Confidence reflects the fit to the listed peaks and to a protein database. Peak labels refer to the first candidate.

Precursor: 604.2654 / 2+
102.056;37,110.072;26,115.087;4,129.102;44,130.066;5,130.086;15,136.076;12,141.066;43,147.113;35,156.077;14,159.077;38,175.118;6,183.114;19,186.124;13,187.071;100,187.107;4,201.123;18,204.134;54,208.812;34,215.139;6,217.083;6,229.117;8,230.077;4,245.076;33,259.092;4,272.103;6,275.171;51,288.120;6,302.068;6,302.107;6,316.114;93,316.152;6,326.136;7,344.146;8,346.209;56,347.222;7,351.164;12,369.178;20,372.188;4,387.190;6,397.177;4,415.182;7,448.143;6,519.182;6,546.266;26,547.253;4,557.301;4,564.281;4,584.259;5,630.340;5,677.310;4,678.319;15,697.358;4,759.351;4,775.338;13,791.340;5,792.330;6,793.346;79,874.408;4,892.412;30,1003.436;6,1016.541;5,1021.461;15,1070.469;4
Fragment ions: 147.113 = y1 +K | 204.134 = y2 +G | 275.171 = y3 +A | 346.209 = y4 +A | 564.281 = y5 +W[+31.9898] | 678.319 = y6 +N | 793.346 = y7 +D | 397.177 = y7++ | 892.412 = y8 +V | 1021.461 = y9 +E | 187.071 = b2 +AD | 316.114 = b3 +E | 415.182 = b4 +V | 129.102 = y1-H2O | 130.086 = y1-NH3 | 186.124 = y2-H2O | 187.107 = y2-NH3 | 547.253 = y5-NH3 | 775.338 = y7-H2O | 874.408 = y8-H2O | 159.077 = a2 | 288.120 = a3 | 387.190 = a4 | 201.123 = int. EV-CO | 217.083 = int. DE-CO | 229.117 = int. EV | 230.077 = int. DN | 245.076 = int. DE | 326.136 = int. DEV-H2O | 344.146 = int. DEV | 448.143 = int. DNW[+31.9898] | 519.182 = int. DNW[+31.9898]A | 102.056 = Imm-E
Leading candidate: ADEVDNW[+31.9898]AAGK (prob. 0.90)
Modified residues: dioxidation on W7
Calculated mass: 1206.5153 Da
Precursor error: +0.8 ppm
Share of listed intensity explained: 72%
Backbone bonds with an ion: 9 of 10
Observed mass: 1206.516 Da

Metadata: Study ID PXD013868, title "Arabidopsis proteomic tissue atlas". The sample was sourced from Arabidopsis thaliana. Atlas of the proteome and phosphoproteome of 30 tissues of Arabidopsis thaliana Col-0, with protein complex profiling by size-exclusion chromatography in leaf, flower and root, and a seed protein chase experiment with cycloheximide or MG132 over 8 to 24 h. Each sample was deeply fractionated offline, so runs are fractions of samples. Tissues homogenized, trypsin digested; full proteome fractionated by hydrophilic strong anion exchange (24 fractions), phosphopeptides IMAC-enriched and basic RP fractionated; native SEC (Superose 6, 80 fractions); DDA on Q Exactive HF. Proteins were digested with trypsin. Peptides were fragmented with HCD and the spectra were recorded on Q Exactive HF.